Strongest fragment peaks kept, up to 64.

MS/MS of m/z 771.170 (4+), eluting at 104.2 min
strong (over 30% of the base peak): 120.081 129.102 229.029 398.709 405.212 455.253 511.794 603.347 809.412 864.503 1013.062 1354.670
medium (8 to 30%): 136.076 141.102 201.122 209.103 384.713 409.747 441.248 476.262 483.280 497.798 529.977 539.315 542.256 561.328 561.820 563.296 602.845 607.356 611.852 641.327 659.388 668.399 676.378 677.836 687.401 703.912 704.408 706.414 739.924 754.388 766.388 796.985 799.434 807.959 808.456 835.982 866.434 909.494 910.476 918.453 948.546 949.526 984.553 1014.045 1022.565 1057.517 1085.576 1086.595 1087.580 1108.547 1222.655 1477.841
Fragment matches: y5 542.26, y6 641.33, y8 809.41, y8^2+ 405.21, y9 910.48, y10 1057.52, y13 1354.67, y13^2+ 677.84, b6^2+ 398.71, b7 909.49, b7^2+ 455.25, b8 1022.57, b8^2+ 511.79, b9^2+ 561.33, b10^2+ 611.85, b11^2+ 668.40, b12^2+ 703.91, b13 1477.84, b14^2+ 807.96, b15^2+ 864.50, b17^2+ 948.55, b18^2+ 1013.06, b19^2+ 1086.60, b10-18^2+ 602.85, b10-17^2+ 603.35, b11-18^2+ 659.39, b14-17^2+ 799.43, int LS 201.12, int AH 209.10, int PAVHA 476.26, int PAVHAS 563.30, imm F 120.08, b12^2+ isotope 704.41, b14^2+ isotope 808.46
Possible peptides: {"KLLSH(cam)C(cam)LLVTLAAHLPAEFTPAVHASLD": "medium, 65%"}
Observed mass: 3080.651 Da

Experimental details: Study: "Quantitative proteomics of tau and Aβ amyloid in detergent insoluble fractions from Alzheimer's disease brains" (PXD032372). The origin of the sample is Homo sapiens. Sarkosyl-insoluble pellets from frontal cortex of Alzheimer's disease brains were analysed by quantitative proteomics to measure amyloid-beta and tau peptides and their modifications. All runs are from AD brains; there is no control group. Sample conditions: material: frontal cortex; clinical group: Alzheimer's disease. For digestion, Lys-N was used. MS2 spectra: HCD, acquired on Orbitrap Eclipse.